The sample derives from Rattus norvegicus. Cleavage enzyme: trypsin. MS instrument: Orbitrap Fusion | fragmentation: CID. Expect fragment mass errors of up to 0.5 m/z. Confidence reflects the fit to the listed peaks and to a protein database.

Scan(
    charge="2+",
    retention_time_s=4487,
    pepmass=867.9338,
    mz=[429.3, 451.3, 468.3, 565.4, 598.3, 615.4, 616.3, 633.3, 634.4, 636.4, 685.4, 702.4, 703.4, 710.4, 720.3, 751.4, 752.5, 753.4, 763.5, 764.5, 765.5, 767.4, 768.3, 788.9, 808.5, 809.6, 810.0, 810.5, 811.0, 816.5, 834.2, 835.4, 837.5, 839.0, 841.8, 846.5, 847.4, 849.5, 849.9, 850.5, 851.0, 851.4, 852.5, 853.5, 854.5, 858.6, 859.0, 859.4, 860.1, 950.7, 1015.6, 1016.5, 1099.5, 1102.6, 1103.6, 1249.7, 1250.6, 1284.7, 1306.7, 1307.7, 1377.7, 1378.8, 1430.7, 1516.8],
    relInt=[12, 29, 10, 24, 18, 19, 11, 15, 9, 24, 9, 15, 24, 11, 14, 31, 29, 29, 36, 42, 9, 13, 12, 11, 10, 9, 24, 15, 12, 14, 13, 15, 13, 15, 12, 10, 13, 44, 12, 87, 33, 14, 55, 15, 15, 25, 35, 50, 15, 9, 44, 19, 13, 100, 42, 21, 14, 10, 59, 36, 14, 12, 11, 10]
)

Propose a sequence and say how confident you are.
TGQAAGFSYTDANK[iTRAQ8plex]
Est. probability: 0.99
Close rivals: none found

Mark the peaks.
{"y1": 451.3, "y2": 565.4, "y3": 636.4, "y4": 751.4, "y5": 852.5, "y6": 1015.6, "y7": 1102.6, "y8": 1249.7, "y9": 1306.7, "y10": 1377.7, "y12²⁺": 788.9, "b5": 429.3, "b7": 633.3, "b8": 720.3, "b11": 1099.5, "b13": 1284.7, "b6-H2O": 468.3, "b7-H2O": 615.4, "b8-H2O": 702.4, "b8-NH3": 703.4, "parent-H2O²⁺": 859.0, "y5+i": 853.5, "y6+i": 1016.5, "y7+i": 1103.6, "y8+i": 1250.6, "y9+i": 1307.7, "y10+i": 1378.8}

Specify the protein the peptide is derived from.
Cytochrome c, somatic (Cycs, P62898), residues 41 to 54 (not unique: other genes encoding it, 1).